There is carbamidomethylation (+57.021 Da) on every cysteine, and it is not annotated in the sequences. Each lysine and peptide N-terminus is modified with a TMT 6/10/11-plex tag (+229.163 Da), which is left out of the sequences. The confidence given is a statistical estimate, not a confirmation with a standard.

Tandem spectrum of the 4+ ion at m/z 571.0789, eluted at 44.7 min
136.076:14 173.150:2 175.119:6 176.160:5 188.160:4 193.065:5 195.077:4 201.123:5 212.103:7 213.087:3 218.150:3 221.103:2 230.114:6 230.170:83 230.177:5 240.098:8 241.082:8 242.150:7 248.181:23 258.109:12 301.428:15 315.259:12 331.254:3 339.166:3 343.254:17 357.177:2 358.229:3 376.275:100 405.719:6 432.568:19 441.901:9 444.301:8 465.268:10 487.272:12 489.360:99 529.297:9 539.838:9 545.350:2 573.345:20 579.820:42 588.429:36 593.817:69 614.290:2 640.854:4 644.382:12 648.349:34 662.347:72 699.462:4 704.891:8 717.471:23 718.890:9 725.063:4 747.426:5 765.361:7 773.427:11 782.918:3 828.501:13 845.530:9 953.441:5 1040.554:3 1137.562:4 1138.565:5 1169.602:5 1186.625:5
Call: ITEAERQEHIQEVLK
Reliability: 99%
Alternatives: none
PTMs: only the fixed ones; Elemental formula: C94[13C]8H171N25[15N]2O31; Theoretical neutral mass: 2280.2843 Da; Share of listed intensity explained: 71%; Bond coverage: 14 of 14; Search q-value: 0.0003; From protein: Dedicator of cytokinesis protein 4 (Dock4, P59764); Position in protein: 689-703; Protein's organism: Mus musculus; Observed mass: 2280.286 Da; Order not shown by the fragments: none
Assignments: 230.114 [internal QE-CO], 230.170 [whole tag], 240.098 [internal QE-H2O], 242.150 [internal IQ], 258.109 [internal QE], 315.259 [a1], 339.166 [internal QEV-H2O], 343.254 [b1], 357.177 [internal QEV], 376.275 [y1], 441.901 [b9 3+], 444.301 [b2], 465.268 [b6 2+], 489.360 [y2], 529.297 [b7 2+], 545.350 [a3], 573.345 [b3], 588.429 [y3], 593.817 [b8 2+], 644.382 [b4], 662.347 [b9 2+], 699.462 [y4-H2O], 717.471 [y4], 718.890 [b10 2+], 773.427 [b5], 782.918 [b11 2+], 828.501 [y5-NH3], 845.530 [y5], 1040.554 [b7-NH3], 1169.602 [b8-NH3], 1186.625 [b8]

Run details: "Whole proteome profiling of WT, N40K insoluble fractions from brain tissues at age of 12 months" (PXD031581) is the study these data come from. Sample from Mus musculus. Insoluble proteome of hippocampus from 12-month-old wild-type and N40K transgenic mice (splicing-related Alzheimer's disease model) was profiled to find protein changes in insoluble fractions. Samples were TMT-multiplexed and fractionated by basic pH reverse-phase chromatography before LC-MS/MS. The sample: run type: fraction series; material: hippocampus; time: 12 months of age; extract: RIPA-insoluble fraction (8 M urea, 2% SDS); tmt mix: wild type and N40K transgenic; fraction: 34. Digestion was done with trypsin. Fragment spectra were generated by HCD and measured on Q Exactive HF.